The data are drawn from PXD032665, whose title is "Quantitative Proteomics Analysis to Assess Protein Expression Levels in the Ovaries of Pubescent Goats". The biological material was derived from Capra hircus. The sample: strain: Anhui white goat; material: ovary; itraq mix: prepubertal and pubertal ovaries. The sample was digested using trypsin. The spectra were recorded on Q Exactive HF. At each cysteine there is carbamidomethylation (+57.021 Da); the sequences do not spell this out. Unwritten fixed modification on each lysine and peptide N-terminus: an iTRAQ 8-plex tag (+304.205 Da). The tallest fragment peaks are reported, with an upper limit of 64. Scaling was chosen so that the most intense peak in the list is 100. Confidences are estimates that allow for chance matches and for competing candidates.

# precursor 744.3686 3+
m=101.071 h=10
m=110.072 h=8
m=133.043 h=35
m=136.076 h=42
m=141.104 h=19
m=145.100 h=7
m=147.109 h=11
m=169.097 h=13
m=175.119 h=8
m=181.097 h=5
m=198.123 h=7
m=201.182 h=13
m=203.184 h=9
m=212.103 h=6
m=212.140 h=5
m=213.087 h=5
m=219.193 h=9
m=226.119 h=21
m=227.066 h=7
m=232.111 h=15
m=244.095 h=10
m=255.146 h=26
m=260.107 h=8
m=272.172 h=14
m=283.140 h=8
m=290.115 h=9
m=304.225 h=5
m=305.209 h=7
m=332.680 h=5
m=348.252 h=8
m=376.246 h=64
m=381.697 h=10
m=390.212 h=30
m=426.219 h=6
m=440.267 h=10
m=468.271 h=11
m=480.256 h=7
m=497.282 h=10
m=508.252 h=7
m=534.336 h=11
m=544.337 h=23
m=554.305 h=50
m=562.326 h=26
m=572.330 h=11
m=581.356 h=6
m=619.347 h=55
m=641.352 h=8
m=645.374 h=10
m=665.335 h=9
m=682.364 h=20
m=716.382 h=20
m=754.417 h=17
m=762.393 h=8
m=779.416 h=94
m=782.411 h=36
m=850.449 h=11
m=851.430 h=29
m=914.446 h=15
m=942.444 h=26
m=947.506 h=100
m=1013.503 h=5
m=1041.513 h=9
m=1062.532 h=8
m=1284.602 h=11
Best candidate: AWGYCVQDPAPQGGPAPR
Estimated confidence: 99%
Molecular formula: C92[13C]7H147N28[15N]O28S
Calculated monoisotopic mass: 2230.0896 Da
Precursor error: -2.5 ppm
Share of listed intensity explained: 80%
Neutral mass: 2230.084 Da
Fragment ions: 175.119 -> y1 | 272.172 -> y2 | 440.267 -> y4 | 497.282 -> y5 | 554.305 -> y6 | 682.364 -> y7 | 779.416 -> y8 | 390.212 -> y8(2+) | 850.449 -> y9 | 947.506 -> y10 | 1062.532 -> y11 | 376.246 -> b1 | 562.326 -> b2 | 619.347 -> b3 | 782.411 -> b4 | 942.444 -> b5 | 1041.513 -> b6 | 1284.602 -> b8 | 255.146 -> y2-17 | 480.256 -> y5-17 | 665.335 -> y7-17 | 762.393 -> y8-17 | 381.697 -> y8-17(2+) | 348.252 -> a1 | 534.336 -> a2 | 754.417 -> a4 | 914.446 -> a5 | 141.104 -> internal PA-28 | 169.097 -> internal PA | 198.123 -> internal PQ-28 | 212.103 -> internal GGP | 213.087 -> internal DP | 226.119 -> internal PQ | 232.111 -> internal CV-28 | 244.095 -> internal QD | 260.107 -> internal CV | 283.140 -> internal PQG | 508.252 -> internal PAPQGG | 101.071 -> immonium Q | 133.043 -> immonium C(cam) | 136.076 -> immonium Y